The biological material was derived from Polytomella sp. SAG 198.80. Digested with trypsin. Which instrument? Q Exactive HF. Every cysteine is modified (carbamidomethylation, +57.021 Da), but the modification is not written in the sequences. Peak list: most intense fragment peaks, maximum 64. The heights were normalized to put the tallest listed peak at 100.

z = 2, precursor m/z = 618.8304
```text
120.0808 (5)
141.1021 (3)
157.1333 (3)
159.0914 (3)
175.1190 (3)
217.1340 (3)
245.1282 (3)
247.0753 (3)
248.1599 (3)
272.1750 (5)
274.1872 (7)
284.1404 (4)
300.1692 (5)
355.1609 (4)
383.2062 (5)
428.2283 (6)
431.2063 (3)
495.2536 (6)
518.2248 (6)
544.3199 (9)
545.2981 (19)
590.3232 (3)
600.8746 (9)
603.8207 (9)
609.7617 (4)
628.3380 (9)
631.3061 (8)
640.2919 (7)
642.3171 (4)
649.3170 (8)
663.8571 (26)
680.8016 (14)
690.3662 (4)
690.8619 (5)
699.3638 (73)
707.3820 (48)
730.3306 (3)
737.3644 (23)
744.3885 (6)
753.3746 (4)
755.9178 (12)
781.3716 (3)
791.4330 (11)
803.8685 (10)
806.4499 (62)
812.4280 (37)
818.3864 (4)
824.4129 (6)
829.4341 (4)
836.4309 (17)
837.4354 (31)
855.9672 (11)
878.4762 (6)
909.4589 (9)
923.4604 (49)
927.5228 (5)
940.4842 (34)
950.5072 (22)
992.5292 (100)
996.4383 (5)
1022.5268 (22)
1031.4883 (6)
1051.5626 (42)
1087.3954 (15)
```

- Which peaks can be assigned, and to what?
  175.1190: y1; 544.3199: y5; 707.3820: y6; 806.4499: y7; 992.5292: y8; 545.2981: y9^2; 245.1282: b2; 431.2063: b3; 217.1340: a2; 383.2062: internal-PWV; 120.0808: imm(F); 159.0914: imm(W)

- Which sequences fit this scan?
  FPWVYNALAR, probability 0.99

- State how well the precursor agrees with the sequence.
  The calculated m/z comes out at 618.8298, for an error of +0.9 ppm.

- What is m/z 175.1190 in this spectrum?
  The signal at m/z 175.1190 is annotated y1: the last residue (R), charge 1+.